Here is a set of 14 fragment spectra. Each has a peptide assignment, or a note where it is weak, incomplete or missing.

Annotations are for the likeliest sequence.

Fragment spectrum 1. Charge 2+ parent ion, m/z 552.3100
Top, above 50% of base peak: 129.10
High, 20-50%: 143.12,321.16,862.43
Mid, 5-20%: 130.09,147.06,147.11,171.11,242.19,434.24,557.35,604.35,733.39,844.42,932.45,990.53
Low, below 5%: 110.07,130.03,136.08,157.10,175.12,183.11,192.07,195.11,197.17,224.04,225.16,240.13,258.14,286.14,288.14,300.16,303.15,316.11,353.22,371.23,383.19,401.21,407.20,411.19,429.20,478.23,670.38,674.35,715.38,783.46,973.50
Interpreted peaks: 147.11 is y_1, 321.16 is y_2, 434.24 is y_3, 604.35 is y_5, 733.39 is y_6, 862.43 is y_7, 990.53 is y_8, 242.19 is b_2, 371.23 is b_3, 670.38 is b_6, 783.46 is b_7, 129.10 is y_1-H2O, 130.09 is y_1-NH3, 303.15 is y_2-H2O, 715.38 is y_6-H2O, 844.42 is y_7-H2O, 973.50 is y_8-NH3, 225.16 is b_2-NH3, 353.22 is b_3-H2O, 300.16 is int(EGL), 316.11 is int(EEG), 429.20 is int(EEGL)
Peptide call: LKEEGLLC[+71.0371]K [90%]
From protein: Ornithine aminotransferase (rocD, P38021)
Species: Bacillus subtilis

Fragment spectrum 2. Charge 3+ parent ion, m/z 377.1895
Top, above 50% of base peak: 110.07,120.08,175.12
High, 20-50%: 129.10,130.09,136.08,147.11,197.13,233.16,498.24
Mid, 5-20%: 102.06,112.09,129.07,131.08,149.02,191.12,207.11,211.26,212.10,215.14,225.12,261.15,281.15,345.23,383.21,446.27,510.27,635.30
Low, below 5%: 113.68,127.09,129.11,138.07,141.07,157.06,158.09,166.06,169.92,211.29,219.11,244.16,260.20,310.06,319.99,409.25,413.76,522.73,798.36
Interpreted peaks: 175.12 is y_1, 383.21 is y_3, 498.24 is y_4, 635.30 is y_5, 798.36 is y_6, 158.09 is y_1-NH3, 233.16 is a_2, 191.12 is int(FA-CO), 219.11 is int(FA), 110.07 is imm(H), 112.09 is imm(R-NH3), 120.08 is imm(F), 129.11 is imm(R), 136.08 is imm(Y)
Peptide call: LFAYHDAHR [99%]
Chemical formula: C52H72N16O13
Mass error: +0.2 ppm
Matched intensity: 54%
From protein: Vegetative catalase (katA, P26901)
Species: Bacillus subtilis

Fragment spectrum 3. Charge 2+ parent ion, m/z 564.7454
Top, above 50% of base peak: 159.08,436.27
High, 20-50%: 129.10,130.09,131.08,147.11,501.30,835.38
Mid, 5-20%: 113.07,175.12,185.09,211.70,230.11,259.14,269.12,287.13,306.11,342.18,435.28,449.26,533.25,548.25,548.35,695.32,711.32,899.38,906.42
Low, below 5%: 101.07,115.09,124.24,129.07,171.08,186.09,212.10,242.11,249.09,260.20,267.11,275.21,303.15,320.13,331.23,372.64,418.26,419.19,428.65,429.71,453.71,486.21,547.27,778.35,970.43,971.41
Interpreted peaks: 147.11 is y_1, 275.21 is y_2, 449.26 is y_3, 711.32 is y_5, 899.38 is y_7, 159.08 is b_2, 230.11 is b_3, 287.13 is b_4, 129.10 is y_1-H2O, 130.09 is y_1-NH3, 835.38 is y_7-CH4SO, 906.42 is y_8-CH4SO, 212.10 is b_3-H2O, 269.12 is b_4-H2O, 131.08 is a_2, 259.14 is a_4, 101.07 is int(GA-CO), 129.07 is int(GA), 186.09 is int(GAG), 303.15 is int(C[+71.0371]K)
Peptide call: TGAGMM[+15.9949]DC[+71.0371]KK [70%]; or TGAGM[+15.9949]MDC[+71.0371]KK [20%]
From protein: Elongation factor Ts (tsf, P80700)
Species: Bacillus subtilis

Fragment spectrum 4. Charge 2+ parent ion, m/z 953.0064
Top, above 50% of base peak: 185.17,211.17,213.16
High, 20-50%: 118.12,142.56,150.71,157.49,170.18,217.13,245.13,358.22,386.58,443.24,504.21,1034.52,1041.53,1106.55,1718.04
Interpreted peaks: 1034.52 is y_10, 213.16 is b_2, 443.24 is b_4, 185.17 is a_2, 358.22 is int(PFI)
Peptide call: VIETPFIAGVAM[+15.9949]DGIEVK [60%]; or anything else [40%]

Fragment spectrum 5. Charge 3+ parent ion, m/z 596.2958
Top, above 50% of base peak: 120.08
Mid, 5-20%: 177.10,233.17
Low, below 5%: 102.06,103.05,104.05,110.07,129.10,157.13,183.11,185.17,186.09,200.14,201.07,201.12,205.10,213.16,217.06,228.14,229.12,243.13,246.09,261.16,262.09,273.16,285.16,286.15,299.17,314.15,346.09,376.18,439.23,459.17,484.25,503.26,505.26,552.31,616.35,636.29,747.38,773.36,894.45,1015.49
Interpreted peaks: 505.26 is y_5, 636.29 is y_6, 773.36 is y_7, 1015.49 is y_9, 262.09 is b_2, 102.06 is imm(E), 104.05 is imm(M), 110.07 is imm(H)
Peptide call: M[+15.9949]NIGQVLELHMGMAAR [90%]
Chemical formula: C74H127N23O22S3
Mass error: -1.8 ppm
Matched intensity: 7%
From protein: DNA-directed RNA polymerase subunit beta (rpoB, P37870)
Species: Bacillus subtilis

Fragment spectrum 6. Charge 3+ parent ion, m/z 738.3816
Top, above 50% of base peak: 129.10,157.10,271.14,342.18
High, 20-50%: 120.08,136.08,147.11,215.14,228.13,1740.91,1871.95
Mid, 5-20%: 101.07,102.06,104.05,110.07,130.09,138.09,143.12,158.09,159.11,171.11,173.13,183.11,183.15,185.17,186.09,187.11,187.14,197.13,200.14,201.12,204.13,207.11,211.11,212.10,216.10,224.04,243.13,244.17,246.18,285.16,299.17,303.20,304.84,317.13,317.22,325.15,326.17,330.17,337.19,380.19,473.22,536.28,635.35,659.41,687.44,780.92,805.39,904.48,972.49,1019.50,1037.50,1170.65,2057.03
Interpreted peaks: 147.11 is y_1, 246.18 is y_2, 317.22 is y_3, 159.11 is y_3 2+, 659.41 is y_7, 1170.65 is y_11, 1740.91 is y_16, 1871.95 is y_17, 2057.03 is y_19, 473.22 is b_4, 129.10 is y_1-H2O, 130.09 is y_1-NH3, 780.92 is y_15-NH3 2+, 271.14 is int(QAA), 317.13 is int(NAM), 101.07 is imm(Q), 104.05 is imm(M), 110.07 is imm(H), 120.08 is imm(F), 136.08 is imm(Y)
Peptide call: RNAMYQAAHHQFVASALAVK [90%]
Chemical formula: C98H153N31O26S
Mass error: -4.2 ppm
Matched intensity: 47%

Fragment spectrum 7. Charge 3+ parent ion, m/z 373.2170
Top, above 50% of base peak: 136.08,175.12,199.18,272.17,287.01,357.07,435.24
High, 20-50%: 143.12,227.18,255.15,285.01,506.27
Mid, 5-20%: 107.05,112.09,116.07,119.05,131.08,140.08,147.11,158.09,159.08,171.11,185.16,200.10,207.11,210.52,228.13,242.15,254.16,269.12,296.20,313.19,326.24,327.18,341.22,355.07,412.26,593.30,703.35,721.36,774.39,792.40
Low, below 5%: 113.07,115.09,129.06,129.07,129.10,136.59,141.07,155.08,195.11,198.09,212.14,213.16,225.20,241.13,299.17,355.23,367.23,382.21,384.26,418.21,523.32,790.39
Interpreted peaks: 175.12 is y_1, 272.17 is y_2, 136.59 is y_2 2+, 435.24 is y_3, 506.27 is y_4, 593.30 is y_5, 721.36 is y_7, 792.40 is y_8, 227.18 is b_2, 326.24 is b_3, 158.09 is y_1-NH3, 255.15 is y_2-NH3, 418.21 is y_3-NH3, 703.35 is y_7-H2O, 774.39 is y_8-H2O, 199.18 is a_2, 129.07 is int(AG), 131.08 is int(AS-CO), 141.07 is int(AS-H2O), 143.12 is int(VA-CO), 159.08 is int(AS), 171.11 is int(VA), 185.16 is int(IV-CO), 200.10 is int(AGA), 213.16 is int(IV), 228.13 is int(VAG), 299.17 is int(VAGA), 341.22 is int(IVAG), 112.09 is imm(R-NH3), 136.08 is imm(Y)
Peptide call: LIVAGASAYPR [99%]
Chemical formula: C51H84N14O14
Mass error: +0.0 ppm
Matched intensity: 69%
From protein: Serine hydroxymethyltransferase (glyA, P39148)
Species: Bacillus subtilis

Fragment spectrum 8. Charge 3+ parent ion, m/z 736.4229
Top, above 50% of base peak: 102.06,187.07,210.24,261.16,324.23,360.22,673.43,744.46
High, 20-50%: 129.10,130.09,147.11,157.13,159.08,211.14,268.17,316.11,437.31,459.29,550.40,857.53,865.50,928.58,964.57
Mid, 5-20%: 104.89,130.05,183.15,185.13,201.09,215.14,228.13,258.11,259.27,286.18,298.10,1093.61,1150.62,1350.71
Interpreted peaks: 147.11 is y_1, 261.16 is y_2, 360.22 is y_3, 459.29 is y_4, 673.43 is y_6, 744.46 is y_7, 857.53 is y_8, 928.58 is y_9, 211.14 is b_2, 324.23 is b_3, 437.31 is b_4, 550.40 is b_5, 865.50 is b_8, 964.57 is b_9, 1093.61 is b_10, 1150.62 is b_11, 1350.71 is b_13, 129.10 is y_1-H2O, 130.09 is y_1-NH3, 183.15 is a_2, 157.13 is int(IA-CO), 159.08 is int(EG-CO), 185.13 is int(IA), 187.07 is int(EG), 201.09 is int(AE), 215.14 is int(TL), 258.11 is int(GEA), 268.17 is int(LAT-H2O), 286.18 is int(LAT), 298.10 is int(AED-H2O), 316.11 is int(AED), 102.06 is imm(E)
Peptide call: PLLLIAEDVEGEALATLVVNK [90%]
Chemical formula: C100H171N23O32
Mass error: +0.4 ppm
Matched intensity: 88%

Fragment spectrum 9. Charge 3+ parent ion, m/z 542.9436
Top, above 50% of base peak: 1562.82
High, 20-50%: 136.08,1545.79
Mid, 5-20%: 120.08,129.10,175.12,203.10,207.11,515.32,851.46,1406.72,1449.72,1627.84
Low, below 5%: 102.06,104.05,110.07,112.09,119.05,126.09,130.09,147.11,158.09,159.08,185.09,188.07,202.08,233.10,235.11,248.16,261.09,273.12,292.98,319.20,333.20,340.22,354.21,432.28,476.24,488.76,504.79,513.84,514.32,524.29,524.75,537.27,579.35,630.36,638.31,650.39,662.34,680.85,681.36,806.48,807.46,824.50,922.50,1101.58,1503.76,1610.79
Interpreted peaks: 175.12 is y_1, 630.36 is y_5, 524.29 is y_8 2+, 662.34 is y_10 2+, 158.09 is y_1-NH3, 1406.72 is y_11-CH4SO, 537.27 is p-NH3 3+, 102.06 is imm(E), 104.05 is imm(M), 112.09 is imm(R-NH3), 120.08 is imm(F)
Peptide call: RM[+15.9949]FENFRDVQLR [90%]
Chemical formula: C70H111N23O20S
Mass error: -0.4 ppm
Matched intensity: 11%
From protein: UPF0342 protein YheA (yheA, O07542)
Species: Bacillus subtilis

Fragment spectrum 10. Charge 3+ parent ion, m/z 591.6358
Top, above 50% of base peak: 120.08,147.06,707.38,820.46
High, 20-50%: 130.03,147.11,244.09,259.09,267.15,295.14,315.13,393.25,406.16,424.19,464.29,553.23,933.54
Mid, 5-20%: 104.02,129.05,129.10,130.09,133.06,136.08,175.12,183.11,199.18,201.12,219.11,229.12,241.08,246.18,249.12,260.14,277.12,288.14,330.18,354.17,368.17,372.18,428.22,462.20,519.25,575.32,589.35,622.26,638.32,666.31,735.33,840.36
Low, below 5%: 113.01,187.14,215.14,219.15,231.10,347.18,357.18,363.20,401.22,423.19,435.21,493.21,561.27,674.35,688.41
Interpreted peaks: 147.11 is y_1, 246.18 is y_2, 393.25 is y_3, 464.29 is y_4, 707.38 is y_6, 820.46 is y_7, 933.54 is y_8, 295.14 is b_2, 424.19 is b_3, 553.23 is b_4, 666.31 is b_5, 840.36 is b_6, 129.10 is y_1-H2O, 130.09 is y_1-NH3, 575.32 is y_5-NH3, 267.15 is a_2, 638.32 is a_5, 201.12 is int(LD-CO), 219.11 is int(AF), 229.12 is int(LD), 231.10 is int(EE-CO), 241.08 is int(EE-H2O), 244.09 is int(DQ), 249.12 is int(FE-CO), 259.09 is int(EE), 260.14 is int(IC[+71.0371]-CO), 277.12 is int(FE), 288.14 is int(IC[+71.0371]), 315.13 is int(DQA), 354.17 is int(EEI-H2O), 357.18 is int(LDQ), 372.18 is int(EEI), 406.16 is int(FEE), 428.22 is int(LDQA), 462.20 is int(DQAF), 519.25 is int(FEEI), 120.08 is imm(F)
Peptide call: FFEEIC[+71.0371]LLDQAFVK [90%]
From protein: Elongation factor Ts (tsf, P80700)
Species: Bacillus subtilis

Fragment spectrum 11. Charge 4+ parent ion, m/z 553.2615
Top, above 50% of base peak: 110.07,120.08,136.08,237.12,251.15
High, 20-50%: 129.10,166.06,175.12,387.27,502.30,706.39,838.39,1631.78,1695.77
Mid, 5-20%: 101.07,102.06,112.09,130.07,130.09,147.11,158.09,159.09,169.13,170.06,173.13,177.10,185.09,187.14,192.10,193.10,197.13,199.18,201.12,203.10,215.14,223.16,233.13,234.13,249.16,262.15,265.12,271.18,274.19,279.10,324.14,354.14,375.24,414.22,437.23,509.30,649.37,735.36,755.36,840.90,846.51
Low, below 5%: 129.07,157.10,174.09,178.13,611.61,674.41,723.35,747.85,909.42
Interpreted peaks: 175.12 is y_1, 262.15 is y_2, 375.24 is y_3, 735.36 is y_5, 755.36 is y_11 2+, 1695.77 is y_12, 611.61 is y_13 3+, 265.12 is b_2, 158.09 is y_1-NH3, 1631.78 is y_12-CH4SO, 237.12 is a_2, 414.22 is int(YLH), 437.23 is int(LHW), 102.06 is imm(E), 110.07 is imm(H), 112.09 is imm(R-NH3), 136.08 is imm(Y), 159.09 is imm(W)
Peptide call: TYLHWM[+15.9949]ENIRDWC[+71.0371]ISR [90%]
From protein: Valine--tRNA ligase (valS, Q05873)
Species: Bacillus subtilis

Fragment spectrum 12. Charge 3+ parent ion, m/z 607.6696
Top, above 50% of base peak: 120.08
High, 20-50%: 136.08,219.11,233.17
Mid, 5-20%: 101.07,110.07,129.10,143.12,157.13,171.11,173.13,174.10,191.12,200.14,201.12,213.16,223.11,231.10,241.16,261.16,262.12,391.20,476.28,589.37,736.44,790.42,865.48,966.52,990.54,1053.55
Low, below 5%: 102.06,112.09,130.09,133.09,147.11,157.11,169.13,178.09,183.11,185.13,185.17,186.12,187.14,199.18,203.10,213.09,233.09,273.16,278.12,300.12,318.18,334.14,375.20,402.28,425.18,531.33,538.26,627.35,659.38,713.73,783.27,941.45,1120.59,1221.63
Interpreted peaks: 147.11 is y_1, 402.28 is y_3, 531.33 is y_4, 659.38 is y_5, 790.42 is y_6, 990.54 is y_8, 219.11 is b_2, 318.18 is b_3, 129.10 is y_1-H2O, 130.09 is y_1-NH3, 191.12 is a_2, 101.07 is imm(Q), 102.06 is imm(E), 112.09 is imm(R-NH3), 120.08 is imm(F)
Peptide call: FAVLGLTESLMQEVRK [99%]
Chemical formula: C81H137N21O24S
Mass error: +0.2 ppm
Matched intensity: 38%
From protein: Uncharacterized oxidoreductase YoxD (yoxD, P14802)
Species: Bacillus subtilis

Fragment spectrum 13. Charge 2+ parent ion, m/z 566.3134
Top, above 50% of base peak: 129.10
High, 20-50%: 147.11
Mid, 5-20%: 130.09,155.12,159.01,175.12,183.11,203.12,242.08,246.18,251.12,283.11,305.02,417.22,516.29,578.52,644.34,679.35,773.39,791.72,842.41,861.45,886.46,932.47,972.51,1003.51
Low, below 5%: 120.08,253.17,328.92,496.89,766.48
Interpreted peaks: 147.11 is y_1, 246.18 is y_2, 861.45 is y_8, 932.47 is y_9, 1003.51 is y_10, 886.46 is b_9, 129.10 is y_1-H2O, 130.09 is y_1-NH3, 773.39 is y_7-NH3, 183.11 is b_2-NH3, 253.17 is b_3-H2O
Peptide call: KAAALANMDVK [99%]
Chemical formula: C48H86N14O15S
Mass error: +0.4 ppm
Matched intensity: 57%
From protein: Aspartate ammonia-lyase (ansB, P26899)
Species: Bacillus subtilis

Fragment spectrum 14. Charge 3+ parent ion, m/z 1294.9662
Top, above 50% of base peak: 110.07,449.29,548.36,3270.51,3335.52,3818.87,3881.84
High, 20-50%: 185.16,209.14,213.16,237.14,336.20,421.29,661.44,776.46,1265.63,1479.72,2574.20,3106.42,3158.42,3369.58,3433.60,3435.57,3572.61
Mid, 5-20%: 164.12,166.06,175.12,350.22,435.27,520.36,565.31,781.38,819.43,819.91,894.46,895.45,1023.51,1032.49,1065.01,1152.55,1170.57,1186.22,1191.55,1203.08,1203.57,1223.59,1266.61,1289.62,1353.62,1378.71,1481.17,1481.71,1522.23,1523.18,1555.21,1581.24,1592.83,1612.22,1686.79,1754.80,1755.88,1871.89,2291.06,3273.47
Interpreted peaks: 175.12 is y_1, 565.31 is y_4, 781.38 is y_6, 894.46 is y_7, 1023.51 is y_8, 1265.63 is y_10, 1378.71 is y_11, 1479.72 is y_12, 1592.83 is y_13, 1755.88 is y_14, 2574.20 is y_21, 3335.52 is y_28, 213.16 is b_2, 449.29 is b_4, 548.36 is b_5, 661.44 is b_6, 776.46 is b_7, 819.43 is b_15 2+, 2291.06 is b_20, 185.16 is a_2, 421.29 is a_4, 520.36 is a_5, 209.14 is int(VH-CO), 237.14 is int(VH), 336.20 is int(VHV), 350.22 is int(IVH), 110.07 is imm(H)
Peptide call: VIVHVIDM[+15.9949]SGLEGRDPYDDYLTINQELSEYNLR [99%]
Chemical formula: C170H264N44O58S
Mass error: -0.4 ppm
Matched intensity: 55%
From protein: GTPase Obg (obg, P20964)
Species: Bacillus subtilis

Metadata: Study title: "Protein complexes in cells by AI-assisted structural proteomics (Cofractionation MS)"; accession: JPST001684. The sample derives from Bacillus subtilis subsp. subtilis str. 168. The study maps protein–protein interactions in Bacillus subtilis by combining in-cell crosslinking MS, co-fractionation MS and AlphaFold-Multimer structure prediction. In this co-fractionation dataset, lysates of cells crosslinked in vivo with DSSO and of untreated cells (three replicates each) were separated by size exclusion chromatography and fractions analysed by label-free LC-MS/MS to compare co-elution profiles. Proteolysis: trypsin. Instrument used: Q Exactive.